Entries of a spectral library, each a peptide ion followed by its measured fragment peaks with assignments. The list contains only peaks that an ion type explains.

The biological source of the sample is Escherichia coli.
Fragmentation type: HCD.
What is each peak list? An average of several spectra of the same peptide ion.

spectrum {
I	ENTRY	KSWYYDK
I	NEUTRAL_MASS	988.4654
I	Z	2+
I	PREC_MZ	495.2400
129.103   1.00 (y1-H2O)
136.076   0.68 (Imm-Y)
147.113   0.39 (y1)
861.378   0.33 (y6)
130.087   0.32 (y1-NH3)
425.204   0.31 (y3)
274.119   0.29 (int SW)
262.140   0.28 (y2)
588.265   0.18 (y4)
437.182   0.16 (int SWY)
774.340   0.09 (y5)
350.149   0.09 (int WY)
486.731   0.08 (parent-NH3(2+))
246.124   0.08 (int SW-CO)
322.155   0.07 (int WY-CO)
442.160   0.07 (int YYD)
199.108   0.07 (b2-NH3)
299.139   0.06 (int YY-CO)
159.092   0.06 (Imm-W)
843.371   0.06 (b6)
198.124   0.05 (b2-H2O)
244.130   0.05 (y2-H2O)
327.132   0.05 (int YY)
216.134   0.04 (b2)
}
Certainty: confident

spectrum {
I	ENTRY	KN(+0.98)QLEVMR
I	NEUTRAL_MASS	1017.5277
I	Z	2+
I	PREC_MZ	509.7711
84.081   1.00 (Imm-K-NH3)
890.443   0.43 (y7)
86.097   0.36 (Imm-L/I)
775.413   0.26 (y6)
175.119   0.23 (y1)
72.081   0.22 (Imm-V)
647.354   0.16 (y5)
244.129   0.12 (b2)
501.260   0.11 (parent-NH3(2+))
101.108   0.10 (a1)
84.045   0.10 (Imm-E-H2O)
226.119   0.10 (b2-H2O)
101.071   0.09 (Imm-Q)
500.766   0.09 (parent-H2O(2+))
534.270   0.09 (y4)
405.227   0.08 (y3)
102.055   0.07 (Imm-E)
158.092   0.06 (y1-NH3)
216.098   0.06 (int N(+0.98)Q-CO)
244.092   0.06 (int N(+0.98)Q)
379.204   0.05 (y6-H2O(2+))
873.414   0.05 (y7-NH3)
227.102   0.05 (b2-NH3)
758.388   0.05 (y6-NH3)
104.053   0.04 (Imm-M)
306.159   0.04 (y2)
289.133   0.03 (y2-NH3)
757.401   0.03 (y6-H2O)
872.428   0.03 (y7-H2O)
112.087   0.03 (Imm-R-NH3)
844.429   0.02 (b7)
}
Certainty: confident